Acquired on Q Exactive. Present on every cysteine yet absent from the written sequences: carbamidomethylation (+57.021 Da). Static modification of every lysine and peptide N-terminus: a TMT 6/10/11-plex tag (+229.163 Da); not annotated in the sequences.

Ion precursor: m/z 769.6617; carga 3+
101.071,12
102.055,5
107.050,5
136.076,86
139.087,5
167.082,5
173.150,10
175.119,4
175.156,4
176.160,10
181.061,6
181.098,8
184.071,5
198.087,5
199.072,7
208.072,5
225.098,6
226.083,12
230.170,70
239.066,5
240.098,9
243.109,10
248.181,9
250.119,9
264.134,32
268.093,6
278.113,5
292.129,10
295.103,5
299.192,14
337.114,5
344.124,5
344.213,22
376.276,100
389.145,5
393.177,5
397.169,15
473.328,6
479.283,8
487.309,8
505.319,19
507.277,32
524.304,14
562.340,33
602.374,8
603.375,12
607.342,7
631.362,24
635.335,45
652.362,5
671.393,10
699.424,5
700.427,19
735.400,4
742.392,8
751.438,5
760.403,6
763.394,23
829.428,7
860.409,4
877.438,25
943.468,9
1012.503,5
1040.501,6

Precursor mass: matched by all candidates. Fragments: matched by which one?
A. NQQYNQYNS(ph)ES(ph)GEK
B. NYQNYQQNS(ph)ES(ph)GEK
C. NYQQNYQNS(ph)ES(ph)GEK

C, i.e. NYQQNYQNS(ph)ES(ph)GEK.

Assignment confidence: 95%
Peak labels: immonium Q = 101.07, immonium E = 102.06, immonium Y = 136.08, tag ion = 230.17, internal-QN = 243.11, internal-NY-CO = 250.12, internal-YQ-CO = 264.13, internal-NY = 278.11, internal-YQ = 292.13, b1+ = 344.21, y1+ = 376.28, a2+ = 479.28, y2-H2O+ = 487.31, y2+ = 505.32, b2+ = 507.28, y3+ = 562.34, a3+ = 607.34, y4-H3PO4+ = 631.36, b3+ = 635.34, a4+ = 735.40, y5-H3PO4+ = 760.40, b4+ = 763.39, b5-NH3+ = 860.41, b5+ = 877.44, a6+ = 1012.50, b6+ = 1040.50